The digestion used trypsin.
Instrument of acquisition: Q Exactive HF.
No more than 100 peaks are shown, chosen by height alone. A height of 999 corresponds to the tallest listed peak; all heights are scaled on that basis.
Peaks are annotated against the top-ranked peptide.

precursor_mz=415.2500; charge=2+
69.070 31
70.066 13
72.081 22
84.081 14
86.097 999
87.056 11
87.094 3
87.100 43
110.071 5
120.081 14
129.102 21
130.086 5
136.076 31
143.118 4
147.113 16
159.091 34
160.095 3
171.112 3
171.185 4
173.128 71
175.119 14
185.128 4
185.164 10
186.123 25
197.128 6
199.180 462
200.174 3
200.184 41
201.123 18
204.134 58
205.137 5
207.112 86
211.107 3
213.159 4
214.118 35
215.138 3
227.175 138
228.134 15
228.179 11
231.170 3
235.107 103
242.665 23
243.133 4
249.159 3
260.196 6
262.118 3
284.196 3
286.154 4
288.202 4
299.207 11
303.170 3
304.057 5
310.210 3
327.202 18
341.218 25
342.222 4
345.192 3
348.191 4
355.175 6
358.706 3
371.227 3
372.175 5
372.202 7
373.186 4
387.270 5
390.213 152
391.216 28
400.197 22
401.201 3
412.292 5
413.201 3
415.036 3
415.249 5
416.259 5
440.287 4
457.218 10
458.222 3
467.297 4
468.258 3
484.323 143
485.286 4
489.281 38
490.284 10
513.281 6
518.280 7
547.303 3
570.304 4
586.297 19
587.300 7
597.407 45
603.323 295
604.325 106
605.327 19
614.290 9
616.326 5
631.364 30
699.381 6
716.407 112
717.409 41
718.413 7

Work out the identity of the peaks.
mz,ion
147.113,y(1)
204.134,y(2)
390.213,y(3)
489.281,y(4)
603.323,y(5)
716.407,y(6)
358.706,y(6)(2+)
227.175,b(2)
341.218,b(3)
440.287,b(4)
129.102,y(1)-H2O
130.086,y(1)-NH3
186.123,y(2)-H2O
372.202,y(3)-H2O
373.186,y(3)-NH3
586.297,y(5)-NH3
699.381,y(6)-NH3
199.180,a(2)
412.292,a(4)
415.249,p(2+)
214.118,internal NV
228.134,internal LN
286.154,internal VW
327.202,internal LNV
400.197,internal NVW
457.218,internal NVWG
513.281,internal LNVW
72.081,V immonium
84.081,K-NH3 immonium
86.097,L/I immonium
87.056,N immonium
159.091,W immonium
87.100,L/I immonium isotope
160.095,W immonium isotope
200.184,a(2) isotope
205.137,y(2) isotope
228.179,b(2) isotope
342.222,b(3) isotope
391.216,y(3) isotope
401.201,internal NVW isotope
458.222,internal NVWG isotope
490.284,y(4) isotope
587.300,y(5)-NH3 isotope
604.325,y(5) isotope
605.327,y(5) 2nd isotope
717.409,y(6) isotope
718.413,y(6) 2nd isotope

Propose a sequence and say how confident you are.
ILNVWGK
How sure: very high

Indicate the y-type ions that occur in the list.
y1, y2, y3, y4, y5 and y6.

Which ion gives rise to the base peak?
At m/z 86.097: L/I immonium, corresponding to the immonium ion of leucine or isoleucine.